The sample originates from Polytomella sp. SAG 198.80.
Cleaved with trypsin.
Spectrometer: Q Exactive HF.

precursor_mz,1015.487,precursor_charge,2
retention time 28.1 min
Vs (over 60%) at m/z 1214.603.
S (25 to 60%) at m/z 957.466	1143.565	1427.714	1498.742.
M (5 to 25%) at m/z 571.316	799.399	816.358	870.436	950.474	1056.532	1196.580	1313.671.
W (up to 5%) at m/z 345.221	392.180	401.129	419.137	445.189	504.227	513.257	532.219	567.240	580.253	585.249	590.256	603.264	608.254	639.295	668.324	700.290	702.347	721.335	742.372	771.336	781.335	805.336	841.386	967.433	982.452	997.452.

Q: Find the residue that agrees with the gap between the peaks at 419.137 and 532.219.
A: The two peaks differ by 113.082; this matches leucine or isoleucine (L/I), residue mass 113.084.

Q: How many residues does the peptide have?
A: Residues: 21.

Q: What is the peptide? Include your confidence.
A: DSTDLANVASVSAGGNPEIGR (prob. 0.99)

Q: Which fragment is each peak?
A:
| m/z | ion |
|---|---|
| 1214.603 | y(13) |
| 957.466 | y(10) |
| 1143.565 | y(12) |
| 1427.714 | y(15) |
| 1498.742 | y(16) |
| 1313.671 | y(14) |
| 1056.532 | y(11) |
| 799.399 | y(8) |
| 870.436 | y(9) |
| 571.316 | y(5) |
| 816.358 | b(8) |
| 1196.580 | y(13)-H2O |
| 585.249 | b(6)-H2O |
| 419.137 | b(4) |
| 742.372 | y(7) |
| 345.221 | y(3) |
| 668.324 | y(6)-NH3 |
| 532.219 | b(5) |
| 401.129 | b(4)-H2O |
| 504.227 | a(5) |